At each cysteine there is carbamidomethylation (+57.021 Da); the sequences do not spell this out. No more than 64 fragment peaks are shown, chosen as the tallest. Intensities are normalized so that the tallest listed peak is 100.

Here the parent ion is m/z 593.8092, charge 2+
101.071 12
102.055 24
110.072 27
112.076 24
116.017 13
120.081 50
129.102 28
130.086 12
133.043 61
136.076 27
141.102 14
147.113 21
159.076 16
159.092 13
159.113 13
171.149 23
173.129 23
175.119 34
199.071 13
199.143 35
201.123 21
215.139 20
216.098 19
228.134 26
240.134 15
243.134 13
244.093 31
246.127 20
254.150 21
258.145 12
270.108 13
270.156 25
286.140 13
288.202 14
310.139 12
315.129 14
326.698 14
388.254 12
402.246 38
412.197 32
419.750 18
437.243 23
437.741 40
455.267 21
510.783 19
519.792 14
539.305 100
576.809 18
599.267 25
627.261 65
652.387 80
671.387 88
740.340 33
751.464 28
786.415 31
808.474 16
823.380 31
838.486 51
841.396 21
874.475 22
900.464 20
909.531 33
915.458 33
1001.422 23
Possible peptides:
* ASLEDPWQLK 90%
Formula: C54H83N13O17 | Calculated mass: 1185.6030 Da | Mass error: +0.7 ppm | Bond coverage: 6 of 9 | Protein match: Synaptotagmin-like protein 1 (Sytl1, Q99N80) | Location: 68-77 | Protein's organism: Mus musculus | Neutral mass: 1185.604 Da
Peak assignments:
101.071 12 immonium Q
102.055 24 immonium E
110.072 27 none
112.076 24 none
116.017 13 none
120.081 50 none
129.102 28 y1-H2O
130.086 12 y1-NH3
133.043 61 none
136.076 27 none
141.102 14 none
147.113 21 y1
159.076 16 b2
159.092 13 immonium W
159.113 13 none
171.149 23 none
173.129 23 none
175.119 34 none
199.071 13 none
199.143 35 none
201.123 21 none
215.139 20 none
216.098 19 none
228.134 26 none
240.134 15 none
243.134 13 none
244.093 31 none
246.127 20 none
254.150 21 b3-H2O
258.145 12 none
270.108 13 none
270.156 25 none
286.140 13 none
288.202 14 none
310.139 12 none
315.129 14 none
326.698 14 none
388.254 12 y3
402.246 38 none
412.197 32 none
419.750 18 none
437.243 23 none
437.741 40 none
455.267 21 none
510.783 19 none
519.792 14 none
539.305 100 none
576.809 18 none
599.267 25 none
627.261 65 none
652.387 80 none
671.387 88 y5
740.340 33 none
751.464 28 none
786.415 31 y6
808.474 16 none
823.380 31 none
838.486 51 none
841.396 21 none
874.475 22 none
900.464 20 none
909.531 33 none
915.458 33 y7
1001.422 23 none

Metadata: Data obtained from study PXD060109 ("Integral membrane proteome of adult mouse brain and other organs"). Origin (species): Mus musculus. Experimental condition: genotype: wild type; material: bladder; extract: integral membrane fraction (carbonate-extracted); time: adult. Digestion of the proteins employed trypsin.